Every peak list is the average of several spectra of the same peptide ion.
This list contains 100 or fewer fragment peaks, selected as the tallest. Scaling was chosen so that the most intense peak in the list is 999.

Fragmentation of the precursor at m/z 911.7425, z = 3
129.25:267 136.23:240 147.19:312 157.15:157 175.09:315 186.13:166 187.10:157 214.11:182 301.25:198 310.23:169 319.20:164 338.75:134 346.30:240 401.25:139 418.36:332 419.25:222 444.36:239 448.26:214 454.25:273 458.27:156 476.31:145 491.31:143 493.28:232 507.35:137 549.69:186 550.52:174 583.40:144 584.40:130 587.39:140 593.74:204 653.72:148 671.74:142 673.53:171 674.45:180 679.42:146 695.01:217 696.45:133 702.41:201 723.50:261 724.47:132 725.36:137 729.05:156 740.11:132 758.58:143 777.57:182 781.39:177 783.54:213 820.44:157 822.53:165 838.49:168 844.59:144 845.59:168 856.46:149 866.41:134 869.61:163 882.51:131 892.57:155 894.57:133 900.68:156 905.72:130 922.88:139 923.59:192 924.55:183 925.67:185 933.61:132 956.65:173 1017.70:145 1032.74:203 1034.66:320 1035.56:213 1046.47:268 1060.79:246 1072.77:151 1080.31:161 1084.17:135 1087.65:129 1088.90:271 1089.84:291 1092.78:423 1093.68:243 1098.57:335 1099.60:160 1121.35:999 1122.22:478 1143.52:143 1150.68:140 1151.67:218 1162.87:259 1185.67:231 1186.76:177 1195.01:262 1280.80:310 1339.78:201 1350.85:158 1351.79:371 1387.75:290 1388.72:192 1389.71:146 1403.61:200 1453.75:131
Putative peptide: SSGNFGPSSATSHLSMSPAM(+15.99)SLEGSYK (confidence 0.99)
Mods: oxidation on M20; Formula: C114H177N31O43S2; Monoisotopic mass: 2732.2058 Da; Explained intensity: 26%
Peaks accounted for:
m/z 136.23: immonium Y
m/z 147.19: y1
m/z 157.15: b2-H2O
m/z 175.09: b2
m/z 214.11: b3-H2O
m/z 310.23: y2
m/z 454.25: y4
m/z 493.28: b5
m/z 583.40: y5
m/z 679.42: y6-NH3
m/z 696.45: y6
m/z 702.41: y13++
m/z 783.54: y7
m/z 1092.78: y21++
m/z 1098.57: y10
m/z 1099.60: y10 M+1
m/z 1121.35: y22++
m/z 1185.67: y11
m/z 1186.76: y11 M+1
m/z 1403.61: y13

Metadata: Taxon: Zea mays. Peptides were fragmented with HCD. Low-resolution MS/MS; allow 0.5 m/z on fragment masses.